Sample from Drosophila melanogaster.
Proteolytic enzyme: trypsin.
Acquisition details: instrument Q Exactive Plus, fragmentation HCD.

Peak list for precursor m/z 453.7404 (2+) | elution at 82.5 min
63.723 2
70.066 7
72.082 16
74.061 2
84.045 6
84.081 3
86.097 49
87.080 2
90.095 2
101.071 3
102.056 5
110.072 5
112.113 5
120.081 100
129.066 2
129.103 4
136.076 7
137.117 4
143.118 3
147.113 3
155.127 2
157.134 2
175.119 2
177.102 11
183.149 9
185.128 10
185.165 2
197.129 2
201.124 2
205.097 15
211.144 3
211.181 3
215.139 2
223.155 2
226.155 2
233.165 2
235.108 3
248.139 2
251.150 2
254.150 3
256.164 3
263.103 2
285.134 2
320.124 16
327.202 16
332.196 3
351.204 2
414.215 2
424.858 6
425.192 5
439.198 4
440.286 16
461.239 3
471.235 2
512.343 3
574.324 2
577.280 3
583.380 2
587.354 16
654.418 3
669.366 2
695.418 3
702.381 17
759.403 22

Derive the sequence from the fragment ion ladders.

Precursor at m/z 453.7404 and 2+, hence neutral mass 905.466 Da.

Reading from the C-terminal end, the y series starts at water plus a proton (19.018):
y1 185.128: +166.110 = R(+10.01)
y2 256.164: +71.036 = A
y3 327.202: +71.038 = A
y4 440.286: +113.084 = L/I
y5 587.354: +147.068 = F
y6 702.381: +115.027 = D
y7 759.403: +57.022 = G
Step from the last y ion to MH+: 147.07 = F

b-ion ladder, read starting at the N-terminus, from a single proton (1.007):
b2 205.097: +204.090 = a gap, perhaps F + G
b3 320.124: +115.027 = D

Match: FGDFLAAR[Label:13C(6)15N(4)], calculated mass 905.463 Da. The masses do not tell L from I, so that choice is not read from the ladders.

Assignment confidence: 99%
Fragment ions: 120.081: immonium F, 86.097: immonium L/I, 759.403: y7, 702.381: y6, 587.354: y5, 440.286: y4, 320.124: b3, 327.202: y3, 205.097: b2, 177.102: a2, 185.128: y1, 332.196: FLA internal, 256.164: y2, 235.108: DF-CO internal, 263.103: DF internal